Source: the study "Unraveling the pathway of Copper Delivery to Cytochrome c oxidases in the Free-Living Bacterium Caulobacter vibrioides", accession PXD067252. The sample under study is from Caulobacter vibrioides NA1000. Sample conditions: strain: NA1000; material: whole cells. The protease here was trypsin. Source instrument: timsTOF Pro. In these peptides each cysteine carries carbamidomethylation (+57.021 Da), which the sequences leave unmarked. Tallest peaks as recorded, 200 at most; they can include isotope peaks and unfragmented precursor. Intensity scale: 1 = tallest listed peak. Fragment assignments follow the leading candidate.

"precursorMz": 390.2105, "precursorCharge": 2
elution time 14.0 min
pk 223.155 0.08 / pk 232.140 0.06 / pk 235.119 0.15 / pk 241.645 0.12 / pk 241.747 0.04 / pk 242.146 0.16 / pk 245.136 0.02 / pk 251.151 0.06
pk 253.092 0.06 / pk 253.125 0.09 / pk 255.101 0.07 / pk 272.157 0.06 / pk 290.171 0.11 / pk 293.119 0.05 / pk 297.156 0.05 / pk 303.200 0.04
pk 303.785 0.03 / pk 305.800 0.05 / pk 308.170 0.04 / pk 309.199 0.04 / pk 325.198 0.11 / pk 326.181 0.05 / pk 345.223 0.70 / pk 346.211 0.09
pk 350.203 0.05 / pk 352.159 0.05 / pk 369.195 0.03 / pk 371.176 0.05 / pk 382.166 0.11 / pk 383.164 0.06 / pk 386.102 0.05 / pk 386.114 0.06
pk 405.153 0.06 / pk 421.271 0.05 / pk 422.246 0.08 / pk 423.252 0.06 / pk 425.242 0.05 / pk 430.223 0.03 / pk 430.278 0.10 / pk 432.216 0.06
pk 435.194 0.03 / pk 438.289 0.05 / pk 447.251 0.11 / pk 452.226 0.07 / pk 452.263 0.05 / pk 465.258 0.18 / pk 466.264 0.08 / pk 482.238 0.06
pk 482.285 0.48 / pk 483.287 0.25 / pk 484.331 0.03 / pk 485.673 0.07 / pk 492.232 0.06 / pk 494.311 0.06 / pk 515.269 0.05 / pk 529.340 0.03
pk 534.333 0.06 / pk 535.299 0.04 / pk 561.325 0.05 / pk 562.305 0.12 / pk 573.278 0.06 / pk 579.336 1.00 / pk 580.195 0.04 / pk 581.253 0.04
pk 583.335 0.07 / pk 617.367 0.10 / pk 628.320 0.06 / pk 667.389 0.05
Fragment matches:
* 232.140 = y2 +GR
* 345.223 = y3 +L
* 482.285 = y4 +H
* 241.645 = y4(2+)
* 579.336 = y5 +P
* 290.171 = y5(2+)
* 435.194 = b4
* 465.258 = y4-17
* 562.305 = y5-17
* 223.155 = internal-HL-28
* 235.119 = internal-PH
* 251.151 = internal-HL
* 308.170 = internal-HLG
* 466.264 = y4-17 13C
* 483.287 = y4 13C
Call: AEPHLGR, high, 90%
Calculated monoisotopic mass: 778.4086 Da
Mass error: -2.7 ppm
Bonds covered: 4 of 6
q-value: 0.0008
Protein's organism: Caulobacter vibrioides
Neutral mass: 778.406 Da